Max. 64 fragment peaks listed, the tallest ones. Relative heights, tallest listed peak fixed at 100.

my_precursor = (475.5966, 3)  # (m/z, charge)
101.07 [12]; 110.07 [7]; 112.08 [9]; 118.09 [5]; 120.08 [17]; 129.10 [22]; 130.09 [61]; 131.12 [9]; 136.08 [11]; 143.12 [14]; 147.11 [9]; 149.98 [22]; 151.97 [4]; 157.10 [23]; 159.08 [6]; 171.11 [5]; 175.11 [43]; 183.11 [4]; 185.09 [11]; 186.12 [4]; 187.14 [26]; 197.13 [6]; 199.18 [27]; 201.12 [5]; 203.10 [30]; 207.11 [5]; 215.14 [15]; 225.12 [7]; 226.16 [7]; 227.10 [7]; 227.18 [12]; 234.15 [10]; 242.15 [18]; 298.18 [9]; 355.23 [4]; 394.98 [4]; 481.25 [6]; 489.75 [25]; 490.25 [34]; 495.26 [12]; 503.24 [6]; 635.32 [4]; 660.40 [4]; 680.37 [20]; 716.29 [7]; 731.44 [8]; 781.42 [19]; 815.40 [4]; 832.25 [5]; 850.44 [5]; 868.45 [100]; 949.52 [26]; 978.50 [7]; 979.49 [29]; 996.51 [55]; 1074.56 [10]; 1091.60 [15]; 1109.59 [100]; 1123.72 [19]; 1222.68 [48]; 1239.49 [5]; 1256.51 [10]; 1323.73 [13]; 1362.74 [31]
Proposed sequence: TTILQSTGKNFSK
Probability: 0.99
Could also be: none
Modified residues: none
Chemical formula: C62H105N17O21
Precursor error: +0.6 ppm
Cleavages seen: 10 of 12
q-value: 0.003
Taxon: Homo sapiens
Fragment assignments:
mz,ion
101.07,Q immonium
120.08,F immonium
129.10,y1-H2O
130.09,y1-NH3
147.11,y1
159.08,internal TG
175.11,a2
185.09,b2-H2O
186.12,internal GK
187.14,internal TI-CO
197.13,internal TI-H2O
199.18,internal IL-CO
203.10,b2
215.14,internal TI
227.18,internal IL
234.15,y2
242.15,internal LQ
298.18,b3-H2O
355.23,internal ILQ
489.75,y9-H2O++
490.25,y9-NH3++
495.26,y4
680.37,y6
781.42,y7
850.44,y8-H2O
868.45,y8
978.50,y9-H2O
979.49,y9-NH3
996.51,y9
1091.60,y10-H2O
1109.59,y10
1222.68,y11
1323.73,y12

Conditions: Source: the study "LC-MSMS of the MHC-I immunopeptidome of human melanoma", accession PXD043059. The sample derives from Homo sapiens. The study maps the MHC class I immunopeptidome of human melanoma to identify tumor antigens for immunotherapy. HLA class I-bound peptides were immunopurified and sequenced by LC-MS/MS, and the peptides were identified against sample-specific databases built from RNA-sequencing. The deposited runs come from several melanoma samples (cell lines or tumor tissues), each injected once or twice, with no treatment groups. Experimental condition: extract: MHC class I immunoprecipitated peptides. Protease treatment was omitted before the peptides were measured. MS used: orbitrap.